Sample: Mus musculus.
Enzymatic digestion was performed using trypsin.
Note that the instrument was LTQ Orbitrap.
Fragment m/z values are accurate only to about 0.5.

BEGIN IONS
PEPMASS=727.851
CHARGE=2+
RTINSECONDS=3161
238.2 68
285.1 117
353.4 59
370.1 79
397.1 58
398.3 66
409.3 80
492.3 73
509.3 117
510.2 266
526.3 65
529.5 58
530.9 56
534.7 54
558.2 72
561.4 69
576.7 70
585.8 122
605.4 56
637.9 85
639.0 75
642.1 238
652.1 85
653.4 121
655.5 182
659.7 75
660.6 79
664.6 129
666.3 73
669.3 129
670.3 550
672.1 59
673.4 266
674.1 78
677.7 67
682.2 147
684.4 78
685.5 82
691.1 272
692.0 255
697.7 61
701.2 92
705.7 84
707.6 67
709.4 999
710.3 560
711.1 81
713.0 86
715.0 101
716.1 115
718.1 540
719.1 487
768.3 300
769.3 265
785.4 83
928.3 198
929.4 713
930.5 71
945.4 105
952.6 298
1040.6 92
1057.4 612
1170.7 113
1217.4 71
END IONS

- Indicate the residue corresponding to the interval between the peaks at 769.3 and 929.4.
  The separation is 160.1, consistent with cysteine (C) with carbamidomethylation at residue mass 160.0.

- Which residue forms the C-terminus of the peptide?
  R (arginine).

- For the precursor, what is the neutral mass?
  1453.687 Da, the result of (m/z minus 1.00728) times 2.

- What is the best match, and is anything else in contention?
  GNLLQC(+57.02)VC(+57.02)TGNGR(+6.02)
Probability: 0.99

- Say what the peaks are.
  y8 at 929.4, y9 at 1057.4, y6 at 670.3, b7-NH3 at 768.3, y5 at 510.2, y7 at 769.3, b8-NH3 at 928.3, b6-NH3 at 669.3, y10 2+ at 585.8, b5-NH3 at 509.3, b3 at 285.1, b8 at 945.4, b7 at 785.4, y4 at 409.3, a4 at 370.1, y5-H2O at 492.3, b11 at 1217.4, y8 13C at 930.5, y10-H2O 2+ at 576.7, y2 at 238.2, b4 at 398.3, b5 at 526.3

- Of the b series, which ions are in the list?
  b3, b4, b5, b7, b8 and b11.

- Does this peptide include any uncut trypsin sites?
  The peptide contains none.